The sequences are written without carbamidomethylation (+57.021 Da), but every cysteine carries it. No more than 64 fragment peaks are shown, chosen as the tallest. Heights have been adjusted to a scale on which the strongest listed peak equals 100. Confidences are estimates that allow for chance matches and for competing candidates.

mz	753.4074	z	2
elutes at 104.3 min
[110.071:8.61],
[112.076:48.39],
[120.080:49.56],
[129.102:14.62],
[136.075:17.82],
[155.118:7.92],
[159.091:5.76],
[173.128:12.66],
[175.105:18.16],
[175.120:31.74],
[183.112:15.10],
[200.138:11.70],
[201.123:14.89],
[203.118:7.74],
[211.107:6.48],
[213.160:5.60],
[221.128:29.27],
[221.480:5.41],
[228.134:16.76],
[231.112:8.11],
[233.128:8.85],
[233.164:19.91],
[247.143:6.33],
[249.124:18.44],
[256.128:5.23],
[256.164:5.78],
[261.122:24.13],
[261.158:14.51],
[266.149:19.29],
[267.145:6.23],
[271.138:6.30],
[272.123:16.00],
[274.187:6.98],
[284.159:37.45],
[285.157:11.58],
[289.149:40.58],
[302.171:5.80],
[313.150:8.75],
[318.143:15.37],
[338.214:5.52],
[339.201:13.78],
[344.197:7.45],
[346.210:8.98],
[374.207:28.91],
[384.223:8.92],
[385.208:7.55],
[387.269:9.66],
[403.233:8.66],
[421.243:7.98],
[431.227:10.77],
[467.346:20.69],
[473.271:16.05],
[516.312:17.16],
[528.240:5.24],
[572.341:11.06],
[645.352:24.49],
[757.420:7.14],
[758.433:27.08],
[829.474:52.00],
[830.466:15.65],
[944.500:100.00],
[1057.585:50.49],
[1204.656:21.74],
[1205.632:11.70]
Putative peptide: LSTFIDAIEELVR (90%)
PTMs: none
Elemental formula: C68H112N16O22
Theoretical neutral mass: 1504.8137 Da
Mass error: -8.9 ppm
Backbone bonds with an ion: 11 of 12
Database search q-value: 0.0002
Source protein: Uncharacterized protein (NITMOv2_0781, A0A0K2G9D2)
Protein positions: 426-438
Order taken from the database: L1-S2
Fragment ions:
immonium F	120.080
a2	173.128
y1	175.120
b2-H2O	183.112
b2	201.123
internal-LV	213.160
internal-TF-CO	221.128
internal-TF-H2O	231.112
internal-FI-CO	233.164
internal-TF	249.124
internal-FI	261.158
y2	274.187
b3-H2O	284.159
b3	302.171
y3	387.269
b4-H2O	431.227
y4	516.312
y5	645.352
y6	758.433
y7	829.474
y8	944.500
y9	1057.585
y10	1204.656

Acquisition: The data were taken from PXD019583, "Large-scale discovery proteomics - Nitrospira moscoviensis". Sample species: Nitrospira moscoviensis. Recorded for this sample: run type: fraction series; strain: M-1; genome: NZ_CP011801.1; material: cells; medium: NOB mineral salts medium with nitrite; setting: membrane bioreactor, steady state; extract: soluble protein fraction, high pH reversed-phase fractionated; fraction: high pH fraction 7. Digestion: trypsin. Which instrument? Q Exactive.